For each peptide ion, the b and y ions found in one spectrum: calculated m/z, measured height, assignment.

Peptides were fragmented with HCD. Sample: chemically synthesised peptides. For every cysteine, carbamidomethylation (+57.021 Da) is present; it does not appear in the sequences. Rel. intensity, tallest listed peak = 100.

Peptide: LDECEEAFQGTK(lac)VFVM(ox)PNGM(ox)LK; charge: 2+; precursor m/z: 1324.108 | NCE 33
229.118	22	b2
260.197	13	y2
358.161	20	b3
464.254	18	y4
675.349	100	y6
822.385	29	y7
1068.522	24	y9

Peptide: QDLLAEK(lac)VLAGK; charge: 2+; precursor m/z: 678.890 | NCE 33
147.113	100	y1
204.134	53	y2
244.093	64	b2
275.171	49	y3
357.177	51	b3
388.255	42	y4
485.266	12	b8^2
487.324	21	y5
687.440	19	y6
816.483	29	y7
887.520	68	y8
969.525	7	b8
1000.604	32	y9
1113.688	11	y10

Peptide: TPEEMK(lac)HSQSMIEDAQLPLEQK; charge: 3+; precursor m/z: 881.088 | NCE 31
147.113	12	y1
199.108	14	b2
275.171	15	y2
307.679	2	y5^2
328.150	9	b3
364.221	1	y6^2
404.214	13	y3
457.193	7	b4
463.208	2	b7^2
463.769	1	y8^2
506.724	2	b8^2
517.298	3	y4
570.753	11	b9^2
588.233	3	b5
614.269	33	b10^2
614.351	100	y5
679.789	12	b11^2
727.435	26	y6
736.331	7	b12^2
788.349	3	b6
800.853	8	b13^2
855.493	10	y7
858.366	18	b14^2
893.885	4	b15^2
925.408	7	b7
926.531	16	y8
957.914	1	b16^2
1012.440	5	b8
1014.456	2	b17^2
1027.515	1	y17^2
1041.557	16	y9
1093.035	1	y18^2
1119.525	2	b19^2
1140.499	5	b9
1157.556	1	y19^2
1170.600	18	y10
1222.078	2	y20^2
1227.531	6	b10
1270.604	1	y21^2
1283.684	11	y11
1358.572	6	b11
1414.725	3	y12
1471.656	4	b12
1501.757	1	y13
1600.698	1	b13
1715.725	1	b14
1716.847	1	y15

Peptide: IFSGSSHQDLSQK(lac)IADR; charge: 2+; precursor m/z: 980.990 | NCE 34
175.119	88	y1
261.160	26	b2
290.146	20	y2
361.183	54	y3
474.267	32	y4
674.383	24	y5
691.855	27	y11^2
716.336	15	b7
735.371	13	y12^2
778.887	9	y13^2
802.442	20	y6
807.398	11	y14^2
844.395	17	b8
850.914	43	y15^2
889.474	65	y7
924.448	20	y16^2
959.422	23	b9
1002.558	51	y8
1072.506	12	b10
1117.585	100	y9
1245.643	100	y10
1287.596	7	b12
1382.702	32	y11
1469.734	14	y12
1487.713	13	b13
1556.766	10	y13
1613.788	7	y14
1700.820	13	y15

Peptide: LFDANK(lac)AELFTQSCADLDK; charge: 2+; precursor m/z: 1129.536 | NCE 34
147.113	28	y1
261.160	44	b2
262.140	45	y2
375.224	32	y3
376.187	100	b3
561.288	28	y5
611.311	53	b10^2
1056.483	31	b18^2
1072.994	70	y18^2
1537.753	42	b13

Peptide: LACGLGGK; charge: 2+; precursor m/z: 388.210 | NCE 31
147.113	17	y1
185.128	34	b2
204.134	9	y2
261.156	38	y3
296.150	9	y6^2
331.668	2	y7^2
345.159	4	b3
374.240	8	y4
402.181	5	b4
431.261	32	y5
515.265	1	b5
572.286	1	b6
591.292	100	y6
662.329	75	y7

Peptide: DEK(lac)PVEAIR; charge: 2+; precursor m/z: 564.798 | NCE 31
175.119	50	y1
245.077	9	b2
288.203	4	y2
294.179	11	y5^2
321.161	3	b5^2
342.706	2	y6^2
359.240	6	y3
442.764	19	y7^2
445.193	23	b3
488.283	8	y4
542.246	1	b4
587.351	6	y5
684.404	100	y6
770.357	1	b6
884.520	10	y7

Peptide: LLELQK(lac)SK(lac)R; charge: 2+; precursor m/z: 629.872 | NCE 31
175.119	46	y1
227.175	78	b2
331.695	1	y4^2
356.218	58	b3
375.235	14	y2
395.725	8	y5^2
452.267	11	y6^2
462.267	49	y3
469.302	6	b4
516.788	4	y7^2
573.330	5	y8^2
662.383	60	y4
790.442	74	y5
797.477	2	b6
884.509	1	b7
903.526	59	y6
1032.568	100	y7
1084.625	1	b8
1145.652	11	y8

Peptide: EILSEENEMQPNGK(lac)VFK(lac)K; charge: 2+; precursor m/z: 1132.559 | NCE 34
147.113	7	y1
243.134	33	b2
347.229	23	y2
443.250	10	b4
494.297	33	y3
593.366	23	y4
701.335	6	b6
850.503	12	y6
944.421	10	b8
1061.599	100	y8
1320.698	14	y10

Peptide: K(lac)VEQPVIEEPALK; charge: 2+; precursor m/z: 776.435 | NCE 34
147.113	38	y1
260.197	25	y2
300.192	54	b2
428.287	85	y4
429.234	31	b3
498.292	11	y9^2
557.329	20	y5
686.372	26	y6
799.456	25	y7
898.524	10	y8
995.577	100	y9
1221.636	22	b10
1252.678	24	y11

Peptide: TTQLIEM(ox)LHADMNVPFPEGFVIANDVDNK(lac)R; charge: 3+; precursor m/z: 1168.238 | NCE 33
175.119	100	y1
489.278	23	y3
703.373	44	y5
823.413	50	y14^2
932.443	48	y7
1003.480	63	y8
1116.564	98	y9
1117.549	37	y19^2
1362.701	23	y11
1419.723	27	y12
1613.766	40	b14
1645.818	49	y14

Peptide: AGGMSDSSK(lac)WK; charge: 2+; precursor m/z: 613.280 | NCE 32
129.066	16	b2
147.113	20	y1
186.087	53	b3
317.128	5	b4
333.192	29	y2
404.160	1	b5
455.219	2	y7^2
519.187	2	b6
520.740	2	y8^2
533.308	14	y3
549.250	3	y9^2
577.761	1	y10^2
606.219	1	b7
620.340	10	y4
707.372	32	y5
822.399	35	y6
893.367	1	b9
909.431	100	y7
1040.472	8	y8
1097.493	9	y9
1154.515	7	y10